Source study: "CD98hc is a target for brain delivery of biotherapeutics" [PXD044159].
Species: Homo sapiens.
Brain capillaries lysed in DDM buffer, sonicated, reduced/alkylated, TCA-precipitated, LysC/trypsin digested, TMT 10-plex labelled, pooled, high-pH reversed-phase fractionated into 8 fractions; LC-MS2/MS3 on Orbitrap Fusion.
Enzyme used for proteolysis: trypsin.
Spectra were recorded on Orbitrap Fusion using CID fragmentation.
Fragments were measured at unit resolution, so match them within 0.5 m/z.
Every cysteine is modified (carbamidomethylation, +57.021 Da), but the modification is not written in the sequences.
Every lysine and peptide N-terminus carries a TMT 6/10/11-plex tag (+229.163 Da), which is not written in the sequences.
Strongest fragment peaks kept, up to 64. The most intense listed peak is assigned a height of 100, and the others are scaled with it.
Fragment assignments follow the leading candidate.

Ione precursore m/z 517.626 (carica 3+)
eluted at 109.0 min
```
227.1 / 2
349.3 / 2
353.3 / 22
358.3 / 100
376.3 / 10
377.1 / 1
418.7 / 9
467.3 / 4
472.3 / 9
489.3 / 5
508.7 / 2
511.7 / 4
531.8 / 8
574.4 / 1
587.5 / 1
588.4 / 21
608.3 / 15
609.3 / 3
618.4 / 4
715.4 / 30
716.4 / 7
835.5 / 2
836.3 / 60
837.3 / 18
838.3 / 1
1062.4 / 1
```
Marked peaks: {"y1": 376.3, "y2": 489.3, "y3": 618.4, "y4": 715.4, "b4": 608.3, "b5++": 353.3, "b6": 836.3, "b6++": 418.7, "b7++": 467.3, "b8": 1062.4, "b8++": 531.8, "b9++": 588.4, "y1-H2O or y4++": 358.3, "y6++ or y2-NH3": 472.3, "p-H2O+++": 511.7, "y1 13C": 377.1, "b4 13C": 609.3, "y4 13C": 716.4, "b6 13C": 837.3}
Putative peptide: SGSFPMPELK (prob. 0.99)
Molecular formula: C65[13C]8H117N13[15N]2O19S | Theoretical neutral mass: 1549.8580 Da | Bond coverage: 6 of 9 | Protein: Integrin alpha-1 (ITGA1, P56199) | Residues: 992-1001 | Neutral mass: 1549.856 Da | Stretches of unproven order: S1-F4